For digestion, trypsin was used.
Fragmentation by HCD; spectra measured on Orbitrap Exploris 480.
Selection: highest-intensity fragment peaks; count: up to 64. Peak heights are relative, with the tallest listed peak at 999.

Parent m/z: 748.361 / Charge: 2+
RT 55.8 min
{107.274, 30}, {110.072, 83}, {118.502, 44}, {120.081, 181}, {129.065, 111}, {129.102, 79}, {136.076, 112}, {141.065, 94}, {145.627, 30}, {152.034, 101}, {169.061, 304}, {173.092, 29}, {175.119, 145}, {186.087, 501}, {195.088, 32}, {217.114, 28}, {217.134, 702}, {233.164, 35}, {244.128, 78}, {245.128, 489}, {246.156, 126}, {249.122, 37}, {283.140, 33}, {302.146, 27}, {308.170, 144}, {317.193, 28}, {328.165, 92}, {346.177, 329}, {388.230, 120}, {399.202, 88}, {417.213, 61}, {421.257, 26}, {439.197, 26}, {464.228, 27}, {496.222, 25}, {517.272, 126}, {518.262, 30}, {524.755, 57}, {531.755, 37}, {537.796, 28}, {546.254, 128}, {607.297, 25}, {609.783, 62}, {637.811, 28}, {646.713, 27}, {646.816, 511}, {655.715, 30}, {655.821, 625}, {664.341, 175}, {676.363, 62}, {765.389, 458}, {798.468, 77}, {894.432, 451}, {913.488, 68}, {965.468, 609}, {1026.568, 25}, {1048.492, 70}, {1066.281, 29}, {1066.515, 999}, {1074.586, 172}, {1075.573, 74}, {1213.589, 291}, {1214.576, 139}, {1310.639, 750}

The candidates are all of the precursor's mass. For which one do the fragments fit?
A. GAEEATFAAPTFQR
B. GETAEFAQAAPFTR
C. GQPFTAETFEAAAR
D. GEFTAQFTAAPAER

C: GQPFTAETFEAAAR.

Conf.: 99%
Ion assignments: 175.119 (y1), 246.156 (y2), 317.193 (y3), 388.230 (y4), 517.272 (y5), 664.341 (y6), 765.389 (y7), 894.432 (y8), 965.468 (y9), 1066.515 (y10), 1213.589 (y11), 607.297 (y11^2), 1310.639 (y12), 655.821 (y12^2), 186.087 (b2), 283.140 (b3), 524.755 (y10-H2O^2), 646.816 (y12-H2O^2), 169.061 (b2-NH3), 173.092 (int. TA), 217.134 (int. PF-CO), 245.128 (int. PF), 249.122 (int. FT), 328.165 (int. PFT-H2O), 346.177 (int. PFT), 417.213 (int. PFTA), 546.254 (int. PFTAE), 120.081 (immonium F)